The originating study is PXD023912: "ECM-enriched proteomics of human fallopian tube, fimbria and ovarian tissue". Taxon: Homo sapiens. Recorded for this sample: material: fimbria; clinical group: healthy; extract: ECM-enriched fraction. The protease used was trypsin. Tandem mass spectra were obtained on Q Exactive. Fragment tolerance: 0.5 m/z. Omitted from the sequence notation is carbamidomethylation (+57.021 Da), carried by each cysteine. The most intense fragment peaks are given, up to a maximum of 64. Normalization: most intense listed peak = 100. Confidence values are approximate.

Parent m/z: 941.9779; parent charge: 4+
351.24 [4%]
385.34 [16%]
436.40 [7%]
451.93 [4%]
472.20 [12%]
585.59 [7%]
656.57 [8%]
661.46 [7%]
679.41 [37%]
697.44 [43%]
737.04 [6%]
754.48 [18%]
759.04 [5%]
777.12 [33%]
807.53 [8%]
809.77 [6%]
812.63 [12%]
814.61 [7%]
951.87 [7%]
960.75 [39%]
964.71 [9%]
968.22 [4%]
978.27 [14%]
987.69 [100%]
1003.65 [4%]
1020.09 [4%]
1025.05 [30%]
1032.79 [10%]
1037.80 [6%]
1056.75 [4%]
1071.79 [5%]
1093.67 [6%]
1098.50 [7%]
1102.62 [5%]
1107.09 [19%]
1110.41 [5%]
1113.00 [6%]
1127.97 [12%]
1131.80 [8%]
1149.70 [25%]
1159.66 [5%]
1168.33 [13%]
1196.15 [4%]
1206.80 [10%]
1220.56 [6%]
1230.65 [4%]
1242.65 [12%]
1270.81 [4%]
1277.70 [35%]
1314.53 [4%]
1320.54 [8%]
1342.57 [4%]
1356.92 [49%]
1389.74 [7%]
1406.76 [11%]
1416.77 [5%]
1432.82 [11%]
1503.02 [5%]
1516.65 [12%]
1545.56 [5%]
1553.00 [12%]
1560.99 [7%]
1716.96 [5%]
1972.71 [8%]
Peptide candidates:
#1 DGQEGPIGPP(+15.99)GPQGEQGVEGAPAAPVPQVAFSAALSLPR (35%)
Ions assigned: 385.34 -> y3; 585.59 -> y5; 656.57 -> y6; 814.61 -> y8; 1032.79 -> y10; 1131.80 -> y11; 1356.92 -> y13; 1553.00 -> y15; 777.12 -> y15^2; 812.63 -> y16^2; 960.75 -> y20^2; 1025.05 -> y21^2; 697.44 -> b7; 754.48 -> b8; 964.71 -> b10; 1432.82 -> b15; 1560.99 -> b16; 1716.96 -> b18; 987.69 -> b21^2; 1071.79 -> b23^2; 1107.09 -> b24^2; 679.41 -> b7-H2O; 1003.65 -> b11-H2O; 1196.15 -> b26-H2O^2